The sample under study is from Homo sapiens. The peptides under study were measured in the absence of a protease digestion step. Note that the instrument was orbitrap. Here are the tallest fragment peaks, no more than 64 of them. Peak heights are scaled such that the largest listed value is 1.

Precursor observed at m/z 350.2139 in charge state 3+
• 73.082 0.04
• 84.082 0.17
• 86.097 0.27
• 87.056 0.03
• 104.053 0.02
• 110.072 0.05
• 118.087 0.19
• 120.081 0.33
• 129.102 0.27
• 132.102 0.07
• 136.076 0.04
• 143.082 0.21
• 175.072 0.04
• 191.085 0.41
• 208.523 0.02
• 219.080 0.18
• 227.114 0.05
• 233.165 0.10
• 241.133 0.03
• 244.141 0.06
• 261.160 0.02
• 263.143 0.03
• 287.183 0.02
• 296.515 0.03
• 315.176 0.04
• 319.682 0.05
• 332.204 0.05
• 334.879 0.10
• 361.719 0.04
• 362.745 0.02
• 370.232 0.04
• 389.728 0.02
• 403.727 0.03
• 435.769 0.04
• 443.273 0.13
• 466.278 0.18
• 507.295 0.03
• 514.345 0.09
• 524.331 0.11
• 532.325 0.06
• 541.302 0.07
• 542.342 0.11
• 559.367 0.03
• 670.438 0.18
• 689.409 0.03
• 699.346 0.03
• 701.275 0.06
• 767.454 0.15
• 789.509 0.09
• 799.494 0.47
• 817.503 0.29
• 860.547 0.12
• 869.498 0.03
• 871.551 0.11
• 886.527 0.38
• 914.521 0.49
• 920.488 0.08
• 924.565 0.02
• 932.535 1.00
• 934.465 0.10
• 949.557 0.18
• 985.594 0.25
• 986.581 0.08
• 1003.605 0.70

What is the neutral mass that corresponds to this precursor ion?
1047.620 Da, which is the difference m/z − 1.00728 multiplied by 3.

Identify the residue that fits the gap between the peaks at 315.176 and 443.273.
The residue matching the gap of 128.097 is lysine (K), residue mass 128.095.

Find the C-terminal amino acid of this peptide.
Valine, V.

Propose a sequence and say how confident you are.
SRAKVKFNV
Conf.: 99%

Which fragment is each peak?
imm. K-NH3 84.082 | imm. N 87.056 | y1 118.087 | imm. F 120.081 | b2-NH3 227.114 | b2 244.141 | a3 287.183 | b3 315.176 | b4 443.273 | b8++ 466.278 | y4 507.295 | a5 514.345 | b5-H2O 524.331 | b5 542.342 | b6 670.438 | a7 789.509 | b7-H2O 799.494 | b7 817.503 | b8-NH3 914.521

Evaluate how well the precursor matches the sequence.
The m/z should be 350.2136 in theory, so the error is +0.9 ppm.

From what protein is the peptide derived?
Nucleolar protein 56 (NOP56, O00567), residues 153 to 161.

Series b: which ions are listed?
b2, b3, b4, b5, b6, b7 and b8.

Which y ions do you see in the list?
y1 and y4.